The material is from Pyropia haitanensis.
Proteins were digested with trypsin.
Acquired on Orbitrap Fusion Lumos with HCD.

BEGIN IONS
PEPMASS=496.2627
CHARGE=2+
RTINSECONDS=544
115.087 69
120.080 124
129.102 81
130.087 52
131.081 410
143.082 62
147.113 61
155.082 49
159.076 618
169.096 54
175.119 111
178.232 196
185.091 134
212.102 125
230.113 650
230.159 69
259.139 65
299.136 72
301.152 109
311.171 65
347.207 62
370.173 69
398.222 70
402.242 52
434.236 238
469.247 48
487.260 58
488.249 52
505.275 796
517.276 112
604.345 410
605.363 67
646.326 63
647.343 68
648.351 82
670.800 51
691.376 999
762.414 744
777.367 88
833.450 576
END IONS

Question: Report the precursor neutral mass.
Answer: (m/z − 1.00728) × 2 = 990.511 Da.

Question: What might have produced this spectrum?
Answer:
1. SAAASVASATR 99%

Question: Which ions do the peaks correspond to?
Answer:
m/z 691.376: y7
m/z 505.275: y5
m/z 762.414: y8
m/z 230.113: b3
m/z 159.076: b2
m/z 833.450: y9
m/z 604.345: y6
m/z 131.081: a2
m/z 434.236: y4
m/z 212.102: b3-H2O
m/z 175.119: y1
m/z 301.152: b4
m/z 370.173: b5-H2O
m/z 115.087: int(AA-CO)
m/z 259.139: y2-NH3
m/z 143.082: int(AA)
m/z 347.207: y3
m/z 488.249: y5-NH3
m/z 469.247: b6-H2O

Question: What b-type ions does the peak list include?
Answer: b2, b3 and b4.

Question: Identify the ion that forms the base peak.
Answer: The peak at m/z 691.376 is y7: the last 7 residues (SVASATR), charge 1+.

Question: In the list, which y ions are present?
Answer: y1, y3, y4, y5, y6, y7, y8 and y9.